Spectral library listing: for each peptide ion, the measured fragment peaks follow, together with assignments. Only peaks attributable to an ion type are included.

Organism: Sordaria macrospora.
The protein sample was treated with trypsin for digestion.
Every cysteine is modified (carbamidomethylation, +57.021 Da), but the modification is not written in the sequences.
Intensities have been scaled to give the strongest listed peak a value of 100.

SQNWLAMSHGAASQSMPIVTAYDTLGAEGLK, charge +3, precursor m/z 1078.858
1687.7227, 15 b16
1670.7188, 22 b16-NH3
1669.7065, 7 b16-H2O
1556.6942, 21 b15
1547.8300, 89 y15
1538.6823, 9 b15-H2O
1469.6639, 9 b14
1450.7861, 6 y14
1341.6055, 11 b13
1337.6945, 63 y13
1324.5830, 8 b13-NH3
1323.5942, 8 b13-H2O
1254.5634, 25 b12
1238.6228, 100 y12
1183.5239, 18 b11
1137.5790, 45 y11
1066.5399, 73 y10
903.4767, 37 y9
788.4515, 29 y8
726.3226, 5 b14-H2O^2
700.3328, 4 b6
687.4041, 10 y7
629.2991, 7 b5
612.2788, 6 b5-NH3
574.3193, 33 y6
517.2962, 8 y5
516.2192, 9 b4
488.2245, 6 a4
482.2973, 4 int(PIVTA)
446.2622, 8 y4
414.2126, 5 int(NWL)
411.2592, 7 int(PIVT)
342.1844, 4 int(MPI)
330.1400, 11 b3
317.2175, 10 y3
310.2119, 17 int(PIV)
301.1296, 5 int(NW)
Probability: 0.99

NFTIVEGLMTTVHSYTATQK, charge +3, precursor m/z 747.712
1648.7880, 15 y15-H2O
1537.7761, 18 y14
1367.6616, 43 y12
1236.6221, 51 y11
1218.5964, 7 y11-H2O
1135.5768, 29 y10
1034.5306, 29 y9
990.4922, 5 y18^2
939.9811, 3 y17^2
935.4576, 76 y8
917.4432, 9 y8-H2O
883.4413, 23 y16^2
833.9072, 11 y15^2
798.3992, 34 y7
769.3919, 13 y14^2
711.3606, 12 y6
684.3359, 9 y12^2
618.8206, 3 y11^2
548.3009, 10 y5
468.2305, 4 y8^2
459.2289, 3 b4-NH3
458.2407, 23 b4-H2O
447.2531, 6 y4
429.2443, 3 y4-H2O
399.2252, 11 int(IVEG)
376.2200, 13 y3
363.1665, 25 b3
346.1395, 6 b3-NH3
345.1555, 75 b3-H2O
314.2075, 4 int(TIV)
300.1564, 11 int(EGL)
286.1407, 13 int(VEG)
275.1712, 8 y2
262.1184, 61 b2
258.1447, 11 y2-NH3
245.0925, 15 b2-NH3
234.1231, 100 a2
230.1124, 3 int(TQ)
229.1187, 9 int(VE)
215.1386, 21 int(TI)
213.1591, 6 int(IV)
201.1232, 4 int(TV)
197.1287, 5 int(TI-H2O)
187.1441, 22 int(TI-CO)
185.1645, 6 int(IV-CO)
Probability: 0.99

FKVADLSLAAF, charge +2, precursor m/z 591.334
1016.5719, 5 b10
945.5392, 15 b9
874.4985, 20 b8
761.4189, 22 b7
743.4022, 16 b7-H2O
674.3759, 5 b6
446.2739, 5 b4
343.1982, 3 int(SLAA)
276.1707, 6 b2
272.1617, 6 int(SLA)
254.1467, 3 int(SLA-H2O)
237.1222, 37 y2
201.1231, 10 int(LS)
173.1283, 5 int(LS-CO)
171.1130, 3 int(VA)
166.0860, 100 y1
143.1172, 2 int(VA-CO)
143.0811, 6 int(AA)
120.0807, 63 imm(F)
86.0967, 76 imm(L/I)
84.0810, 12 imm(K-NH3)
Probability: 0.99